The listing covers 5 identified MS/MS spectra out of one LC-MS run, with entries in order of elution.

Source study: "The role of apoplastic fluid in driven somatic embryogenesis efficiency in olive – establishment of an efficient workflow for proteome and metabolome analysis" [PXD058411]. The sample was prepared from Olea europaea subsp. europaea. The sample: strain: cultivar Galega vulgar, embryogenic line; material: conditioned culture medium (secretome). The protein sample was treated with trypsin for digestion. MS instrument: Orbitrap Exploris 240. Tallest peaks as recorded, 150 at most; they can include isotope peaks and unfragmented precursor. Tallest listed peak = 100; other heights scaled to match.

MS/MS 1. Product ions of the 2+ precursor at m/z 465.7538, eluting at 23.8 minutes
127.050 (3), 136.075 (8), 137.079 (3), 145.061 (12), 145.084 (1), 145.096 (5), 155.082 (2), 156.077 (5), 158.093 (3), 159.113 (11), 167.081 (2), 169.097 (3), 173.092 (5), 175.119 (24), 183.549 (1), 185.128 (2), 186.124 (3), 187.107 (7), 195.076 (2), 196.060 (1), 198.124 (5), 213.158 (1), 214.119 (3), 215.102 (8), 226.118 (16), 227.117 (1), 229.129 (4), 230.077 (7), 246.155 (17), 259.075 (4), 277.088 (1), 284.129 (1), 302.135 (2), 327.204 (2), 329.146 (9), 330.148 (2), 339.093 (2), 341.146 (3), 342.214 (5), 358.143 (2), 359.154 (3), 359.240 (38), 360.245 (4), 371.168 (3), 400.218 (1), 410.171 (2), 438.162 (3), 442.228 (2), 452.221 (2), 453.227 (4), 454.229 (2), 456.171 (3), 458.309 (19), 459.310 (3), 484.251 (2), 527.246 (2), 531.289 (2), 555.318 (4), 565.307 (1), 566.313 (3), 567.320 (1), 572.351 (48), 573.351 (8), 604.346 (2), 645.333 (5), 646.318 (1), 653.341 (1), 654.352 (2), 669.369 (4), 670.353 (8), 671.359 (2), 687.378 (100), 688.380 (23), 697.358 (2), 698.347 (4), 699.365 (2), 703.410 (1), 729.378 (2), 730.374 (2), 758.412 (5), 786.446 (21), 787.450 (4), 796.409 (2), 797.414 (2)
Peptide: GSVDNVLAR (99%)
Formula: C38H67N13O14 | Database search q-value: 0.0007 | Measured neutral mass: 929.493 Da
Explained peaks:
127.050,b2-H2O+
145.061,b2+
158.093,y1-NH3+
159.113,int SV-CO
169.097,int SV-H2O
175.119,y1+
185.128,int LA
186.124,int NV-CO
187.107,int SV
213.158,int VL
214.119,int NV
215.102,int VD
226.118,b3-H2O+
229.129,y2-NH3+
230.077,int DN
246.155,y2+
302.135,int SVD
327.204,int NVL
329.146,int VDN
330.148,int VDN isotope
341.146,b4-H2O+
342.214,y3-NH3+
359.154,b4+
359.240,y3+
360.245,y3+ isotope
442.228,int DNVL
456.171,b5-NH3+
458.309,y4+
459.310,y4+ isotope
572.351,y5+
573.351,y5+ isotope
669.369,y6-H2O+
670.353,y6-NH3+
671.359,y6-NH3+ isotope
687.378,y6+
688.380,y6+ isotope
786.446,y7+
787.450,y7+ isotope

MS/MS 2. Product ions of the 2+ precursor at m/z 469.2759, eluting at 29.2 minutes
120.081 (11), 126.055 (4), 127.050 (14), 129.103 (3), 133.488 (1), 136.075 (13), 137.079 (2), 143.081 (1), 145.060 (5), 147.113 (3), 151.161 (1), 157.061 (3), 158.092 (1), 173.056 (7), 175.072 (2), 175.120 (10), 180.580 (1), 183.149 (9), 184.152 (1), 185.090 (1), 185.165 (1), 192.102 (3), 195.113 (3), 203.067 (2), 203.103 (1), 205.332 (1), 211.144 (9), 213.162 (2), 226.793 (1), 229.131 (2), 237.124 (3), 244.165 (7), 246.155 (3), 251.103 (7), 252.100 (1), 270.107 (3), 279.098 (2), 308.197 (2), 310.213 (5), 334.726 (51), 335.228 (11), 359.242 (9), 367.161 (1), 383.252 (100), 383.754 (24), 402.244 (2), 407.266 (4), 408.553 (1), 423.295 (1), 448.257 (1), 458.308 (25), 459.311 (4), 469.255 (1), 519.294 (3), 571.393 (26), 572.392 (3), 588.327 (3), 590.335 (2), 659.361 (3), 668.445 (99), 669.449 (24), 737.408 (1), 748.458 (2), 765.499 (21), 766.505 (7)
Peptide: GDPPLVIAR (99%)
Formula: C42H72N12O12 | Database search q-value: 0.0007 | Measured neutral mass: 936.537 Da
Explained peaks:
145.060,a2+
158.092,y1-NH3+
173.056,b2+
175.120,y1+
183.149,int PL-CO
184.152,int PL-CO isotope
195.113,int PP
211.144,int PL
229.131,y2-NH3+
246.155,y2+
252.100,b3-H2O+
270.107,b3+
308.197,int PPL
310.213,int PLV
334.726,y6++
335.228,y6++ isotope
359.242,y3+
367.161,b4+
383.252,y7++
383.754,y7++ isotope
407.266,int PPLV
423.295,int PLVI
458.308,y4+
459.311,y4+ isotope
571.393,y5+
572.392,y5+ isotope
668.445,y6+
669.449,y6+ isotope
765.499,y7+
766.505,y7+ isotope

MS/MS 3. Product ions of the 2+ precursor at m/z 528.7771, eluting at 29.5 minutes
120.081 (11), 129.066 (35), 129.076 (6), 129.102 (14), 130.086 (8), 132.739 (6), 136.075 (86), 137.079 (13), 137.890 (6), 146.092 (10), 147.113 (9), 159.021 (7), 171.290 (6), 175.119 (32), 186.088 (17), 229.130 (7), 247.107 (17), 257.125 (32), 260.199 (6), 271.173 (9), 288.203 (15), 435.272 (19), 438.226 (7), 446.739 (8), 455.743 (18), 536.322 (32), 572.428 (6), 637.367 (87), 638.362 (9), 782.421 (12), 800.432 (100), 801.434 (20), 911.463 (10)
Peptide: AGQYTTFIR (99%)
Formula: C48H73N13O14 | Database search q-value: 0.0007 | Measured neutral mass: 1055.540 Da
Explained peaks:
120.081,imm F
129.066,b2+
136.075,imm Y
137.079,imm Y isotope
175.119,y1+
186.088,int GQ
229.130,a3+
257.125,b3+
271.173,y2-NH3+
288.203,y2+
435.272,y3+
455.743,y7-H2O++
536.322,y4+
637.367,y5+
782.421,y6-H2O+
800.432,y6+
801.434,y6+ isotope
911.463,y7-NH3+

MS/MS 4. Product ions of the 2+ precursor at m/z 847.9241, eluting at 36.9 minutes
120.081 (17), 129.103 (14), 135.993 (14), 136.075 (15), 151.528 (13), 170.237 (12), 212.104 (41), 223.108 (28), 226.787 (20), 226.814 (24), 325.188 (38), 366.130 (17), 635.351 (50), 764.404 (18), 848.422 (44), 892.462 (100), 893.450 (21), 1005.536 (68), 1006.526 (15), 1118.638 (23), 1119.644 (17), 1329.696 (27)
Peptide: SYDPNLIQEPTVYR (90%)
Formula: C76H115N19O25 | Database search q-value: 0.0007 | Measured neutral mass: 1693.834 Da
Explained peaks:
136.075,imm Y
212.104,int PN
223.108,a2+
325.188,int PNL
366.130,b3+
635.351,y5+
764.404,y6+
892.462,y7+
1005.536,y8+
1118.638,y9+
1119.644,y9+ isotope
1329.696,y11+

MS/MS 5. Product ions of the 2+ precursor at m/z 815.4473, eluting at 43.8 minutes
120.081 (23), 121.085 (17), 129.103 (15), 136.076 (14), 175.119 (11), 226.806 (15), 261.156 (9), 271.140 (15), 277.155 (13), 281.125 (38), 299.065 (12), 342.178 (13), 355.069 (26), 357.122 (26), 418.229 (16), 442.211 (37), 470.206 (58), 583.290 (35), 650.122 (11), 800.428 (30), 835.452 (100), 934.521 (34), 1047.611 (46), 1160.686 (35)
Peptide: [-17.0265]-QGGMILIVPQGAHAVR (90%)
Formula: C72H120N22O19S | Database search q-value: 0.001 | Measured neutral mass: 1628.880 Da
Explained peaks:
175.119,y1+
357.122,b4+
418.229,y8++
442.211,a5+
470.206,b5+
583.290,b6+
835.452,y8+
934.521,y9+
1047.611,y10+
1160.686,y11+